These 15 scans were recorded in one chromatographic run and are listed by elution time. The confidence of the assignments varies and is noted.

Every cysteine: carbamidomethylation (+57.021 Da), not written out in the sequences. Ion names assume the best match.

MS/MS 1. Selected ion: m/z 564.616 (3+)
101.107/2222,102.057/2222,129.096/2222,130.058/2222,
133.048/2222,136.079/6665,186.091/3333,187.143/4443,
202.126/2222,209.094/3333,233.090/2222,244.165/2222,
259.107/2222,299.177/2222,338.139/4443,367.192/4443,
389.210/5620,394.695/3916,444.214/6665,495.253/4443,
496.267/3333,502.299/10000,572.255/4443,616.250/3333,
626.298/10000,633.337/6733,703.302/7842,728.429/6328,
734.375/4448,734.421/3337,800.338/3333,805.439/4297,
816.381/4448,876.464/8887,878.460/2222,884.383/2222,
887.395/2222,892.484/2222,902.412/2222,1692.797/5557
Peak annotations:
389.210	y4
502.299	y5 +L
633.337	y6 +M
734.375	y7 +T
805.439	y8 +A
876.464	y9 +A
572.255	b4
703.302	b5 +M
816.381	b6 +L
444.214	b7 2+ +A
394.695	y8-NH3 2+
101.107	immonium K
Candidates, best first:
1. YRHDMLAATMLGQGK - 99%
Chemical formula: C72H118N22O21S2

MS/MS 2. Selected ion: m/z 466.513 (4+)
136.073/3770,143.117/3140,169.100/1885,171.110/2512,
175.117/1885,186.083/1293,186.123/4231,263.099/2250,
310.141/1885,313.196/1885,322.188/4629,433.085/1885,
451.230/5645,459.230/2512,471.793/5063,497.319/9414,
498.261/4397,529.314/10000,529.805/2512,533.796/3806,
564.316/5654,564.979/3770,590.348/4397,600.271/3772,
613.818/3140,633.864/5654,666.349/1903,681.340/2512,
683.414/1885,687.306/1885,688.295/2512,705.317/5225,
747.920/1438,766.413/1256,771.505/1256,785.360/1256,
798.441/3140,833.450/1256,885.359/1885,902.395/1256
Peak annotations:
533.796	y10 2+
590.348	y11 2+ +I
633.864	y12 2+ +S
747.920	y14 2+ +EV
798.441	y15 2+ +T
564.979	y16 3+ +P
171.110	b2 +VA
498.261	b5 +PTE
186.123	y2-H2O
666.349	b7-H2O
143.117	a2
Candidates, best first:
1. VAPTEVSIANLHKDLAGK - 90%
Chemical formula: C82H139N23O26

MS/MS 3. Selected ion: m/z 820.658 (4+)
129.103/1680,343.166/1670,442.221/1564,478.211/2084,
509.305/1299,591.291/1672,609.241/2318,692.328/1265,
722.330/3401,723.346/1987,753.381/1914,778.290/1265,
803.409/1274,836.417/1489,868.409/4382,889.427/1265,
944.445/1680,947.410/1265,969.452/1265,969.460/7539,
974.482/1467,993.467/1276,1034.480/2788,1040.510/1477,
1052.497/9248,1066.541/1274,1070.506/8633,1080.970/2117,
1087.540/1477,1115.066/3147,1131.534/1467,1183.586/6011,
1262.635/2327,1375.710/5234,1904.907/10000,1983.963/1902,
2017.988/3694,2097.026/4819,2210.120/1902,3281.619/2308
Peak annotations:
509.305	y4
753.381	y6 +DE
868.409	y7 +D
969.452	y8 +T
1070.506	y9 +T
1183.586	y10 +I
1904.907	y16
2017.988	y17 +L
889.427	b9
1052.497	b10 +Y
1262.635	b12 +PI
1375.710	b13 +L
1983.963	b18
2097.026	b19 +I
2210.120	b20 +I
129.103	y1-H2O
944.445	y16-NH3 2+
343.166	b4-H2O
442.221	b5-H2O
1034.480	b10-H2O
1131.534	b11-H2O
1040.510	b19-NH3 2+
722.330	internal-PNHEMI
Candidates, best first:
1. TGTTVGEKDYPILPNHEMIITTDDEYAKK - 90%
Chemical formula: C144H227N35O50S

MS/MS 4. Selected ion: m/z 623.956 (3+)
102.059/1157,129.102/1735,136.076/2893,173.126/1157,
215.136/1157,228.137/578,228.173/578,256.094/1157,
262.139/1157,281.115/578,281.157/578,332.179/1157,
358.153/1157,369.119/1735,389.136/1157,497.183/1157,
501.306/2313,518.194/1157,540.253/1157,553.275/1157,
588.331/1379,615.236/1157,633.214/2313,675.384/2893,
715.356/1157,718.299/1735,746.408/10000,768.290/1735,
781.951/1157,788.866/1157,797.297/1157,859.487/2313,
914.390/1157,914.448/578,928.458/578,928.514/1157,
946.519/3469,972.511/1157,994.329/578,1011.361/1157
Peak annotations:
501.306	y5
588.331	y6 +S
746.408	y8 +AS
859.487	y9 +L
946.519	y10 +S
518.194	b4
633.214	b5 +D
1011.361	b8 +YQS
129.102	y1-H2O
928.514	y10-H2O
994.329	b8-NH3
136.076	immonium Y
Candidates, best first:
1. DCLEDYQSLASSPTGVK - 90%
Chemical formula: C78H124N20O31S

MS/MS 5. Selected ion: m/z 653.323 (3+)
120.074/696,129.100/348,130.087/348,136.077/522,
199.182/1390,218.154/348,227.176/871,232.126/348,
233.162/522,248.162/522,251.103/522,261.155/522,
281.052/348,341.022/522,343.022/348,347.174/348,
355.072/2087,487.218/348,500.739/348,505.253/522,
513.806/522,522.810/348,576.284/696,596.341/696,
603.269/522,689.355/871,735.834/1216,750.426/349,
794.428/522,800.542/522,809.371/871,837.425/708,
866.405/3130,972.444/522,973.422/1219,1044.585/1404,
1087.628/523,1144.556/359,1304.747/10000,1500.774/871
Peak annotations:
576.284	y5
689.355	y6 +L
735.834	y14 2+
809.371	y15 2+ +F
866.405	y16 2+ +N
227.176	b2 +LI
487.218	y4-H2O
199.182	a2
Candidates, best first:
1. LINFGCGHDAAILANSER - 90%
Chemical formula: C83H132N26O27S

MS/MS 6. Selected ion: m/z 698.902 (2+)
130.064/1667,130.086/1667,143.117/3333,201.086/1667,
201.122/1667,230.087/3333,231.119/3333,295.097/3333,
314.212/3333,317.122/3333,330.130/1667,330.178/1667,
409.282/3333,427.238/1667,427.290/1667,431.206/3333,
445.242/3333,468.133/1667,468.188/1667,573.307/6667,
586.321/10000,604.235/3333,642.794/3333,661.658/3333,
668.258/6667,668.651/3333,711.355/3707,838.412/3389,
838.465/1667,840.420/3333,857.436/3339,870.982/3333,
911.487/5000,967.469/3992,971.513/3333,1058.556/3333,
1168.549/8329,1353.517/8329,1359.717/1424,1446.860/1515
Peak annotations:
445.242	y5
573.307	y7 +GA
857.436	y9 +FH
314.212	b3 +LIS
427.290	b4 +I
130.086	y1-NH3
330.178	y4-H2O
427.238	y5-H2O
840.420	y9-NH3
409.282	b4-H2O
Candidates, best first:
1. LISILFHGAPGSGK - 90%
Chemical formula: C65H105N17O17

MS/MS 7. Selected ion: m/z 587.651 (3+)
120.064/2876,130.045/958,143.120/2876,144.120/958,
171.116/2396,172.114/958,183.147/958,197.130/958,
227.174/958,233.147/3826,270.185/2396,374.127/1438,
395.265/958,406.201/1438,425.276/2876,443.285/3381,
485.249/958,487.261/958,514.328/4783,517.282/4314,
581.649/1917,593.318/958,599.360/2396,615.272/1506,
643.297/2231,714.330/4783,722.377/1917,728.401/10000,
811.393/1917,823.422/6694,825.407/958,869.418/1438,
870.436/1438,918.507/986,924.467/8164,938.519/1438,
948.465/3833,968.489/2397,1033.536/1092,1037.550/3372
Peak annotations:
593.318	y5
722.377	y6 +E
823.422	y7 +T
517.282	y9 2+ +PL
599.360	b5
728.401	b6 +E
938.519	b8 +PL
918.507	y8-H2O
581.649	prec-H2O 3+
Candidates, best first:
1. IRESIEPLTEAFVEK - 90%
Chemical formula: C79H129N19O26

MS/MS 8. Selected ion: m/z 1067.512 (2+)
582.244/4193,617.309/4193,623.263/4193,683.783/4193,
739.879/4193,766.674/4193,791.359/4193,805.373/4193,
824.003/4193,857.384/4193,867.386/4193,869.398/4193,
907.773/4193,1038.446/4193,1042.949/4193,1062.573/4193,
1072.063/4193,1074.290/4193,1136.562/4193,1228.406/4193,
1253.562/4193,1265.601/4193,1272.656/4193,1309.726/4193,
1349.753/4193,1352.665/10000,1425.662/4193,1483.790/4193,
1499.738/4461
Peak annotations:
1136.562	y12
1265.601	y13 +E
1352.665	y14 +S
1499.738	y15 +F
869.398	b8
1425.662	b14-H2O
Candidates, best first:
1. FISESAFSELSSGTSSTPATK - 60%

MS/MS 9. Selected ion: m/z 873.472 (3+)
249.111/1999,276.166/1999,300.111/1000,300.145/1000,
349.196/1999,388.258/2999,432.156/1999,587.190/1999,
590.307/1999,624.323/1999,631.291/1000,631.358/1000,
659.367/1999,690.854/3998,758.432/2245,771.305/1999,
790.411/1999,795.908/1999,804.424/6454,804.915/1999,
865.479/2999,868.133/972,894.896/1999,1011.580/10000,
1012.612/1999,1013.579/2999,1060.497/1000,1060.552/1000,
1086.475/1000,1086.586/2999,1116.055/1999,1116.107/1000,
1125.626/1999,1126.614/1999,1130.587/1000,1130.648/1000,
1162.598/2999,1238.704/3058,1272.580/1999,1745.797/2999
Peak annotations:
388.258	y4
659.367	y7 +VGD
758.432	y8 +V
1011.580	y11 +PGV
1125.626	y12 +N
1238.704	y13 +L
1086.586	y21 2+
690.854	b12 2+
804.424	b14 2+ +LN
795.908	b14-NH3 2+
Candidates, best first:
1. TFVVPLRDSNHNLNPGVVVGDIGAK - 90%
Chemical formula: C116H188N34O35

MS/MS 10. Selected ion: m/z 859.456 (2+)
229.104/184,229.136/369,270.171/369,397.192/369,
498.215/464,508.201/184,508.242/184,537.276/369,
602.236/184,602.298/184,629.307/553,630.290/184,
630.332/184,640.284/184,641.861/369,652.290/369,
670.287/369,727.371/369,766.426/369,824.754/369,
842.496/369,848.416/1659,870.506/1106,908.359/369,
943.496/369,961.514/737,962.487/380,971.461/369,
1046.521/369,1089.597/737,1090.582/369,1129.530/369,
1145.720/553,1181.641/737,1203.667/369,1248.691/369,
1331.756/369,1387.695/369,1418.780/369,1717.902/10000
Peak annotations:
537.276	y5
652.290	y6 +D
848.416	y8 +PV
961.514	y9 +L
1089.597	y10 +K
1418.780	y13 +SEI
766.426	y14 2+ +I
629.307	b6
870.506	b8 +KL
1181.641	b11 +PVD
641.861	b12 2+ +T
943.496	y9-H2O
498.215	b5-H2O
842.496	a8
1717.902	prec
Candidates, best first:
1. DAISEIKLPVDTMTGK - 99%
Chemical formula: C74H128N18O26S

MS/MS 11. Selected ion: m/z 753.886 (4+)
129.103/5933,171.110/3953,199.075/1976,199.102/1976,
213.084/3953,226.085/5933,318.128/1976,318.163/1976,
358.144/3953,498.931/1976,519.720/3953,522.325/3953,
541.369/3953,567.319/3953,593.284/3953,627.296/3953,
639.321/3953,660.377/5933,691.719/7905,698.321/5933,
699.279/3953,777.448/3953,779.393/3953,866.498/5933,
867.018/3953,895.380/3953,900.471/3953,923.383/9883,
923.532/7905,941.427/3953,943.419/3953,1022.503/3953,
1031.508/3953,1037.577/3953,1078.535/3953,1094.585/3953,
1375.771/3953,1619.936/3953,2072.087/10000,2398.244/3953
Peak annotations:
541.369	y5
660.377	y11 2+
866.498	y14 2+ +IIW
923.532	y15 2+ +N
2398.244	y20
519.720	b10 2+
129.103	y1-H2O
226.085	b2-H2O
923.383	b9-H2O
Candidates, best first:
1. ENAGKDPNDPENIIWIHDYHLLLAPK - 60%

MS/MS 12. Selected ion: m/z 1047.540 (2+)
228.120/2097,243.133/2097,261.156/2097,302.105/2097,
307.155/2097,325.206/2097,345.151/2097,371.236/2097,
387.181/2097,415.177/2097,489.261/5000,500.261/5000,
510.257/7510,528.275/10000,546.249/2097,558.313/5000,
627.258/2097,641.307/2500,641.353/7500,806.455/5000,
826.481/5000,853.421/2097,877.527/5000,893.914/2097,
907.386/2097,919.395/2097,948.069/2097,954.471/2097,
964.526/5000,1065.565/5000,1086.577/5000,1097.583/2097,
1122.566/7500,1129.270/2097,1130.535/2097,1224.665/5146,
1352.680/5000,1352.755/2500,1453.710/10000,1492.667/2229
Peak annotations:
806.455	y7
964.526	y9 +SA
1065.565	y10 +T
1352.680	y13 +ETG
1453.710	y14 +T
415.177	b4
528.275	b5 +I
641.353	b6 +I
1130.535	b11
510.257	b5-H2O
853.421	b8-H2O
954.471	b9-H2O
Candidates, best first:
1. EGDIIITETGTSAFGIVQSR - 90%
Chemical formula: C90H148N24O33

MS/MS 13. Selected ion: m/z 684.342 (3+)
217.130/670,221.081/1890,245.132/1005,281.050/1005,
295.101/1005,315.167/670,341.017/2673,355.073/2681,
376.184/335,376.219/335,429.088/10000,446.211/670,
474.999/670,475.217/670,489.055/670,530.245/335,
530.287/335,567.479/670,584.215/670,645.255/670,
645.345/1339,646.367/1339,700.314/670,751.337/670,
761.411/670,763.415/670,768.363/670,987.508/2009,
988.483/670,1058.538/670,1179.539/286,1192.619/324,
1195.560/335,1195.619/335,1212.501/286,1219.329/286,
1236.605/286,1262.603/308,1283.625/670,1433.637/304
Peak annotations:
645.345	y5
987.508	y8 +DNL
1058.538	y9 +A
245.132	b2 +MI
475.217	b4 +ET
1179.539	b10
1283.625	y11-NH3
Candidates, best first:
1. MIETYINQADNLEEIVR - 90%
Chemical formula: C88H143N23O31S

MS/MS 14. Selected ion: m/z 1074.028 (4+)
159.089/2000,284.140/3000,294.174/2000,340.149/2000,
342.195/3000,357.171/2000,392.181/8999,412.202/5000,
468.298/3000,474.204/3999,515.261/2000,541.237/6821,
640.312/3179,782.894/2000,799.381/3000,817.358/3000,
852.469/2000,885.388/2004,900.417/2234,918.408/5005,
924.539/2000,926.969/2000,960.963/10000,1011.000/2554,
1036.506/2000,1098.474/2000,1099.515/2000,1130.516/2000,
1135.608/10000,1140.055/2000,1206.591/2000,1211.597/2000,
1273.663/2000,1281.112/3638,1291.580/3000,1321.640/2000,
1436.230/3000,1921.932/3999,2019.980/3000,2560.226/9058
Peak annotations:
468.298	y4
1135.608	y10
782.894	y13 2+ +EYH
960.963	y16 2+ +PCV
2019.980	y17 +V
2560.226	y21
1436.230	y24 2+ +PTL
392.181	b3 +IDY
1321.640	b12
1130.516	y19-NH3 2+
284.140	internal-PW
541.237	internal-PWQE
640.312	internal-PWQEV
159.089	immonium W
Candidates, best first:
1. IDYLPGGFDETITPTLPWQEVPCVEYHPDLVNEPVPR - 90%
Chemical formula: C197H290N46O60S

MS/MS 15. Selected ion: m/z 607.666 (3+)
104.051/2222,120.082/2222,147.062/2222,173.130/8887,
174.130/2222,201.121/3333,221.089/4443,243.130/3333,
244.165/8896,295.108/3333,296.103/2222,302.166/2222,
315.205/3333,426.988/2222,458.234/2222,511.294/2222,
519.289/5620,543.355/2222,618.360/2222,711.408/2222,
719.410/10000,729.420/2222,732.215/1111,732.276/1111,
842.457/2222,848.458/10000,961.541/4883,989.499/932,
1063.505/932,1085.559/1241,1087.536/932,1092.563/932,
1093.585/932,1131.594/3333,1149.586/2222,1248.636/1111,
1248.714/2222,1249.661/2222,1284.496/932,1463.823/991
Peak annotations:
244.165	y2 +PK
315.205	y3 +A
519.289	y5 +GF
618.360	y6 +V
719.410	y7 +T
848.458	y8 +E
961.541	y9 +L
1092.563	y10 +M
1149.586	y11 +G
201.121	b2 +TV
302.166	b3 +T
729.420	b8
1131.594	y11-H2O
711.408	b8-H2O
842.457	b9-H2O
173.130	a2
104.051	immonium M
120.082	immonium F
Candidates, best first:
1. TVTTGLVGMLETVGFAPK - 99%
Chemical formula: C82H137N19O25S

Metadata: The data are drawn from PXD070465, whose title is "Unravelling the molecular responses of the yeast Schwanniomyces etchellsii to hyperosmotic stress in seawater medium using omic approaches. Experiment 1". Digestion was done with trypsin. The measurements were made on TripleTOF 6600+.